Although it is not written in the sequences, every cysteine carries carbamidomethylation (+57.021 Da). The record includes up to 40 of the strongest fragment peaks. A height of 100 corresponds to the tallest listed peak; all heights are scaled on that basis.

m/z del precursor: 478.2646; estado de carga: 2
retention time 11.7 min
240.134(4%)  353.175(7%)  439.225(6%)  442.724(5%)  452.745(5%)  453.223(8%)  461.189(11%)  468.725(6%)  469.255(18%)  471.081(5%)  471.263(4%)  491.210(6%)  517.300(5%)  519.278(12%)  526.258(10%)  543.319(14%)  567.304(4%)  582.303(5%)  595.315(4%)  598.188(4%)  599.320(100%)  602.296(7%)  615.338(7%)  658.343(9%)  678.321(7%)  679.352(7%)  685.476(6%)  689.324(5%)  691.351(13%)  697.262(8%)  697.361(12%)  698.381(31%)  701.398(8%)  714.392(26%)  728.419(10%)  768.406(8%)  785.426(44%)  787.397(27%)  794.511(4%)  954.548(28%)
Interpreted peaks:
599.320: y6
785.426: y8
698.381: y7
469.255: p-H2O^2
768.406: y8-NH3
582.303: y6-NH3
471.263: y4
595.315: b7-H2O
240.134: b3-H2O
Likeliest peptide: GLSVGAQPAR, strong, 90%
Theoretical neutral mass: 954.5247 Da
Intensity explained: 43%
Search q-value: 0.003
Organism: Periconia digitata
Observed mass: 954.515 Da
Stretches of unproven order: G1-L2, G5-A6, Q7-R10

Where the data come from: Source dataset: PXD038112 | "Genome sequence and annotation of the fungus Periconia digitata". Source organism: Periconia digitata. Sample details: strain: Y3 (CNCM I-4278); material: mycelium. For digestion, trypsin was used. These spectra were measured on timsTOF Pro.